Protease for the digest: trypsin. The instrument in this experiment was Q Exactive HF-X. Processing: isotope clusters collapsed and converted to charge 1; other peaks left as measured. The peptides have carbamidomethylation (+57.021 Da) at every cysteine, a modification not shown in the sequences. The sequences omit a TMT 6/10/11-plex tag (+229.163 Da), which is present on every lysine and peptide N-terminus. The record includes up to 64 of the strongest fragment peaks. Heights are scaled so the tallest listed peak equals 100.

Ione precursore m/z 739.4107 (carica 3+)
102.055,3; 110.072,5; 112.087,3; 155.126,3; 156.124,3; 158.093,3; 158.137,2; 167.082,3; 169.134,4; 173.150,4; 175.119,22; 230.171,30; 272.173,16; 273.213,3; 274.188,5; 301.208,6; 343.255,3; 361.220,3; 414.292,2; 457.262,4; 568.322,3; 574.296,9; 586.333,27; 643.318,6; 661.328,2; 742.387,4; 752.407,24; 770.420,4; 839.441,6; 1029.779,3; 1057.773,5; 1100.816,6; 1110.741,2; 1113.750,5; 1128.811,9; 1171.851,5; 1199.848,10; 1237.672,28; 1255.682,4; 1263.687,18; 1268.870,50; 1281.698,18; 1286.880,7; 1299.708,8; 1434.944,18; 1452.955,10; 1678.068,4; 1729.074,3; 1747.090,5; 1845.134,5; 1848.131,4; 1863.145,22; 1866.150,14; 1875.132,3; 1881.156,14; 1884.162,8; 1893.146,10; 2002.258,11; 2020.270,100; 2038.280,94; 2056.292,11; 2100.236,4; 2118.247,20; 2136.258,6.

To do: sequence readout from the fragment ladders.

Precursor neutral mass is 2215.210 Da (m/z 739.4107, charge state 3+).

Reading from the C-terminal end, the y series starts at water plus a proton (19.018):
y1 175.119: +156.101 = R
y2 274.188: +99.069 = V
y3 361.220: +87.032 = S
y5 586.333: +225.113 = a mass that would fit P + Q
Whole peptide (MH+) minus the last y ion: 1629.88 = a gap, not read here

b series read N-terminus first; origin at a proton (1.007):
b1 343.255: +342.248 = L/I with the terminal +229.16
b3 1057.773: +714.518 = tentatively K(+229.16) + K(+229.16)
b4 1128.811: +71.038 = A
b5 1199.848: +71.037 = A

Across the two ladders, b 1199.848 to the complement of y 586.333: 431.04 = a gap, not read here

Together the steps give L{714.518}AA{431.04}{225.113}SVR, with each open stretch written as its mass. Each L may be isoleucine.

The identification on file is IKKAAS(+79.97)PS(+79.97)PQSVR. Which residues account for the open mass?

The gap of 714.518 is K(+229.16)K(+229.16), calculated 714.516.
The gap of 431.04 is S(+79.97)PS(+79.97), calculated 431.049.
The gap of 225.113 is PQ, calculated 225.111.
The peptide's calculated mass is 2215.210 Da.

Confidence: almost certain, 99%
Matched peaks: y1+ at 175.12; y2+ at 274.19; y3+ at 361.22; y5+ at 586.33; b1+ at 343.26; b3+ at 1057.77; b4+ at 1128.81; b5+ at 1199.85; y1-NH3+ at 158.09; y5-H2O+ at 568.32; y7-H3PO4+ at 752.41; b6-H3PO4+ at 1268.87; a3+ at 1029.78; a4+ at 1100.82; a5+ at 1171.85; imm R-NH3 at 112.09; cleaved tag at 230.17